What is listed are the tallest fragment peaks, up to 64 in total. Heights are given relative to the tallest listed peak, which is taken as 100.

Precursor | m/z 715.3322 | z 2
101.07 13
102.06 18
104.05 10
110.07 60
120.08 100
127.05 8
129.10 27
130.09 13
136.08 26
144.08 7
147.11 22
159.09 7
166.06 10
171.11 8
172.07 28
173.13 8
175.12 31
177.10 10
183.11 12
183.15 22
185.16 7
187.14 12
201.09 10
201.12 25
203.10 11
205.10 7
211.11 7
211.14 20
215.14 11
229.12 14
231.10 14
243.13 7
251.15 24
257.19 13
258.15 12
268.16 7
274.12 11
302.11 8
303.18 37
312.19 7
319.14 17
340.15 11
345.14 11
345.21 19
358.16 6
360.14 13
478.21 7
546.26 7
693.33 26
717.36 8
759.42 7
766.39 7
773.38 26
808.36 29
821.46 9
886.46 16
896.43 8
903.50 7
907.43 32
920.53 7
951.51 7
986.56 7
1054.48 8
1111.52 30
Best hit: NGFGFVDFQDQR 99%
PTMs: none; Calculated monoisotopic mass: 1428.6422 Da; Share of listed intensity explained: 36%; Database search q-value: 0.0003; Measured neutral mass: 1428.650 Da; Order not fixed by the main ion series: N1-G2, Q9-D10
Ions assigned:
175.12	y1
303.18	y2
546.26	y4
693.33	y5
808.36	y6
907.43	y7
1054.48	y8
1111.52	y9
172.07	b2
319.14	b3
302.11	b3-NH3
144.08	a2
101.07	immonium Q
120.08	immonium F

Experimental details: Digestion of the proteins employed trypsin. How were the ions fragmented? By HCD.